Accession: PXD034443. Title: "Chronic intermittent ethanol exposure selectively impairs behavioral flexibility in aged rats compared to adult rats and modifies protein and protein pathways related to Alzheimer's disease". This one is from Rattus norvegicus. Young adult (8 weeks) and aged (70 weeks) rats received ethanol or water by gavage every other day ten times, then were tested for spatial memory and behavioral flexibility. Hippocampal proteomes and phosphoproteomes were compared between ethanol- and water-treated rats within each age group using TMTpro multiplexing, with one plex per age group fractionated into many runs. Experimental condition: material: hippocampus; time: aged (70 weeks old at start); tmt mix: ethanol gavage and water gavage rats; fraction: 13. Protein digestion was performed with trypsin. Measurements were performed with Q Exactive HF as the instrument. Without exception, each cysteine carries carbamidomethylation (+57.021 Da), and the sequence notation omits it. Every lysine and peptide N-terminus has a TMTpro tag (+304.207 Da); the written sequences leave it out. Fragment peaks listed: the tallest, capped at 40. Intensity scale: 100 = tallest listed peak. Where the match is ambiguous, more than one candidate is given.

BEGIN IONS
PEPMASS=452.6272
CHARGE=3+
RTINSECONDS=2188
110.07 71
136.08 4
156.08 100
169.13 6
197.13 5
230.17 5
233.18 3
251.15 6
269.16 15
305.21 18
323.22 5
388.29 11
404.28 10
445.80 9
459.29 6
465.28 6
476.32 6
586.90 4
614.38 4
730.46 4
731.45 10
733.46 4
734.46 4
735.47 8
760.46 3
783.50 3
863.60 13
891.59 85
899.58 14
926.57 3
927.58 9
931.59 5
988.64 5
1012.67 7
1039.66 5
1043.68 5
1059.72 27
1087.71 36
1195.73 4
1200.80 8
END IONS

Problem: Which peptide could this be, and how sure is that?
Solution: PGKPVLH (0.95)

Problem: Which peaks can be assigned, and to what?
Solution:
- y1, 156.08
- y2, 269.16
- y4, 465.28
- b2, 459.29
- b3, 891.59
- b4, 988.64
- b5, 1087.71
- b6, 1200.80
- y2-H2O, 251.15
- a3, 863.60
- a5, 1059.72
- int. PV-CO, 169.13
- int. PV, 197.13
- imm. H, 110.07
- whole tag, 305.21

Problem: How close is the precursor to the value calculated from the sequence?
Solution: The mass error is +1.2 ppm, as the calculated m/z is 452.6267.

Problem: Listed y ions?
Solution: y1, y2 and y4.

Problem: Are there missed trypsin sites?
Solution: Missed sites: 0.

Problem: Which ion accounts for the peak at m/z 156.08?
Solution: For m/z 156.08, the assignment is y1: the last residue (H), charge 1+.